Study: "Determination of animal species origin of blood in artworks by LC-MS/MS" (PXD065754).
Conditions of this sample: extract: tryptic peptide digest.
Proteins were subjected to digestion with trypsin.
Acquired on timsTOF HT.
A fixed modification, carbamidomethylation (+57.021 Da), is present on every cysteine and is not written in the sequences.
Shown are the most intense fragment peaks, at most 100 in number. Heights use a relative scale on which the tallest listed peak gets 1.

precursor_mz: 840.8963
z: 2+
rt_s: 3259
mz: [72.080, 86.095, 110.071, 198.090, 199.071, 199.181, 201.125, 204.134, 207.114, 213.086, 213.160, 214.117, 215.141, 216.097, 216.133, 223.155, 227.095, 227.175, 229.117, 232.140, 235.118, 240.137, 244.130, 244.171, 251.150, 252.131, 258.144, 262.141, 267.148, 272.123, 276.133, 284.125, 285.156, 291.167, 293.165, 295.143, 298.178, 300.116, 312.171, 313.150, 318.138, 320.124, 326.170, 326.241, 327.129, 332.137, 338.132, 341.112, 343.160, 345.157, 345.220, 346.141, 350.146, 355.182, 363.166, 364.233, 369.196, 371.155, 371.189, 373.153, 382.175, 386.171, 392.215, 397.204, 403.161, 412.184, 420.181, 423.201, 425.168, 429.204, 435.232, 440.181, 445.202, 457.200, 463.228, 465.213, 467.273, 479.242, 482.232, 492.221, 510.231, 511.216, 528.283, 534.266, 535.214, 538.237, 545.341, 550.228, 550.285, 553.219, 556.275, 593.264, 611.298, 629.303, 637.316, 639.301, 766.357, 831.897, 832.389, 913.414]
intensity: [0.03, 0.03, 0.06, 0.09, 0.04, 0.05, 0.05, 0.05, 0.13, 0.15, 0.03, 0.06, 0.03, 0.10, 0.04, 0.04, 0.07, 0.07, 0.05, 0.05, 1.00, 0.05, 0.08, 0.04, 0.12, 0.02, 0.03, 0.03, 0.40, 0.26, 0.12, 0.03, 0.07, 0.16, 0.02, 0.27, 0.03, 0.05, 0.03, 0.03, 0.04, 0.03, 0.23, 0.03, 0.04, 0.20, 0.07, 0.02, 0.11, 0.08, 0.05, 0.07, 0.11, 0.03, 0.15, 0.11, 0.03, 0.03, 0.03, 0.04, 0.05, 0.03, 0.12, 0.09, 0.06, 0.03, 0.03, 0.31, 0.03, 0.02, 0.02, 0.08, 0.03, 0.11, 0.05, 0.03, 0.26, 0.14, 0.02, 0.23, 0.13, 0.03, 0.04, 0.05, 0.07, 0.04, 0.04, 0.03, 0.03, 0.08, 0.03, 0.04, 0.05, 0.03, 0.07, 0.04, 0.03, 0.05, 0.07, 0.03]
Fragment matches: 86.095 imm. L/I | 110.071 imm. H | 216.133 y2-H2O+ | 235.118 b2+ | 291.167 y3+ | 326.170 int PDL | 332.137 b3-H2O+ | 350.146 b3+ | 382.175 int SFF | 392.215 y4+ | 435.232 a4+ | 463.228 b4+ | 479.242 y5+ | 511.216 int SFFE | 534.266 b5+ | 550.285 y6+ | 637.316 y7+ | 766.357 y8+ | 831.897 precursor-H2O++ | 832.389 precursor-NH3++ | 913.414 y9+
Likeliest peptide: HPDLASFFESASTGSK
ID confidence: almost certain
Modifications: none
Formula: C74H109N19O26
Intensity explained: 31%
Bond coverage: 11 of 15
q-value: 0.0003